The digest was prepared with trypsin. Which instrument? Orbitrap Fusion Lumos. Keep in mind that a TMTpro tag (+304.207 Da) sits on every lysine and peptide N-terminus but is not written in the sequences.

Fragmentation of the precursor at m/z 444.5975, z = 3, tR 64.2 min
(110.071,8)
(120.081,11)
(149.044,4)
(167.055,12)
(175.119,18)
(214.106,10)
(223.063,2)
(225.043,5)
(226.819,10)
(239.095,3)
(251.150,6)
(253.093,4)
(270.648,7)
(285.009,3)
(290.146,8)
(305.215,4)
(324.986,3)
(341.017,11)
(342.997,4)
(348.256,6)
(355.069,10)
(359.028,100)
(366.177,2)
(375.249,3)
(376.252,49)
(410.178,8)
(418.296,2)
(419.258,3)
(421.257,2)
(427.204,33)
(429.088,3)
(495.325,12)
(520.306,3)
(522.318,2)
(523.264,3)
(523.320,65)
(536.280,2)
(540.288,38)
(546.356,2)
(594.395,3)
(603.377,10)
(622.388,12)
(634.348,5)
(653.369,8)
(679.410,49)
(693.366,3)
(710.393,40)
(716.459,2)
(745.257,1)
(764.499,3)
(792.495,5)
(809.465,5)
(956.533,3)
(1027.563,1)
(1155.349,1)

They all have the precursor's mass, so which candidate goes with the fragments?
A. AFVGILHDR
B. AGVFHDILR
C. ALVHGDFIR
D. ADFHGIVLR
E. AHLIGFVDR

Candidate A. b and y ion matches: 15 for A, 5 for B, 3 for C, 4 for D and 5 for E.

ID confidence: 99%
Fragment assignments: y1+ (175.12), y2+ (290.15), y3+ (427.20), y3++ (214.11), y4+ (540.29), y4++ (270.65), y5+ (653.37), y6+ (710.39), y7+ (809.47), y8+ (956.53), b1+ (376.25), b2+ (523.32), b3+ (622.39), b4+ (679.41), b5+ (792.50), y3-NH3+ (410.18), y4-NH3+ (523.26), y6-NH3+ (693.37), a1+ (348.26), a2+ (495.33), a3+ (594.40), a5+ (764.50), int. LH (251.15), int. HD (253.09), int. LHD (366.18), int. GILH (421.26), H immonium (110.07), F immonium (120.08), whole tag (305.22)